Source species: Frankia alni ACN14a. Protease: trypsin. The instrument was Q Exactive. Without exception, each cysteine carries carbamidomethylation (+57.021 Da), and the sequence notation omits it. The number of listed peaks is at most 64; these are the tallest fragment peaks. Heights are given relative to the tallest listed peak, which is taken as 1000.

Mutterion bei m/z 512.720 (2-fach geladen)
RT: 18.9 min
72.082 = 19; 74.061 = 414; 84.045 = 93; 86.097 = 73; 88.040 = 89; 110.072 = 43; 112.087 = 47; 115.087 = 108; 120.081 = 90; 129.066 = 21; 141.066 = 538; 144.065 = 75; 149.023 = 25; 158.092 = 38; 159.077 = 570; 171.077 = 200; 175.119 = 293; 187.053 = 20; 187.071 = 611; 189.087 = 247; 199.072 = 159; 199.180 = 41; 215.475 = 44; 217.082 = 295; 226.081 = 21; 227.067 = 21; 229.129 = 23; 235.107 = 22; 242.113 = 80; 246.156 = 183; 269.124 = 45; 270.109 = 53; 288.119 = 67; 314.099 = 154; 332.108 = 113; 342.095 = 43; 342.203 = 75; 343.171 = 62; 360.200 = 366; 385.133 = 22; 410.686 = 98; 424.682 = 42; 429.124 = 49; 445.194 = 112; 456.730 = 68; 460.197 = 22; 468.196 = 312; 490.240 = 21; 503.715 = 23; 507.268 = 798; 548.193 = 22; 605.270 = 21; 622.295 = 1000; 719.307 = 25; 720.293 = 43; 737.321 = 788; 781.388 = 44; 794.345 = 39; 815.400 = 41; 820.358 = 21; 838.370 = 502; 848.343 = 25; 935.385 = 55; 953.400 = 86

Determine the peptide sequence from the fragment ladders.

The neutral mass of the precursor (m/z 512.720, 2+) is 1023.425 Da.

Reading from the C-terminal end, the y series starts at water plus a proton (19.018):
y1 175.119: +156.101 = R
y2 246.156: +71.037 = A
y3 360.200: +114.044 = N
y4 507.268: +147.068 = F
y5 622.295: +115.027 = D
y6 737.321: +115.026 = D
y7 838.370: +101.049 = T
y8 953.400: +115.030 = D
End of the y ladder to MH+: 71.03 = A

b-ion series, N-terminus onward, starting at 1.007 (a proton):
b? 187.071: +186.064 = a gap consistent with W, or A + D, or E + G
b? 288.119: +101.048 = T

Matched to ADTDDFNAR, 1023.426 Da calc.

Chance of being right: 0.99
Ion assignments: 74.061 is Imm-T | 88.040 is Imm-D | 112.087 is Imm-R-NH3 | 120.081 is Imm-F | 158.092 is y1-NH3 | 159.077 is a2 | 175.119 is y1 | 187.071 is b2 | 189.087 is int. DT-CO | 199.072 is int. DT-H2O | 217.082 is int. DT | 229.129 is y2-NH3 | 246.156 is y2 | 270.109 is b3-H2O | 288.119 is b3 | 314.099 is int. DTD-H2O | 332.108 is int. DTD | 343.171 is y3-NH3 | 360.200 is y3 | 385.133 is b4-H2O | 410.686 is y7-H2O(2+) | 468.196 is y8-H2O(2+) | 490.240 is y4-NH3 | 503.715 is p-H2O(2+) | 507.268 is y4 | 605.270 is y5-NH3 | 622.295 is y5 | 719.307 is y6-H2O | 720.293 is y6-NH3 | 737.321 is y6 | 820.358 is y7-H2O | 838.370 is y7 | 935.385 is y8-H2O | 953.400 is y8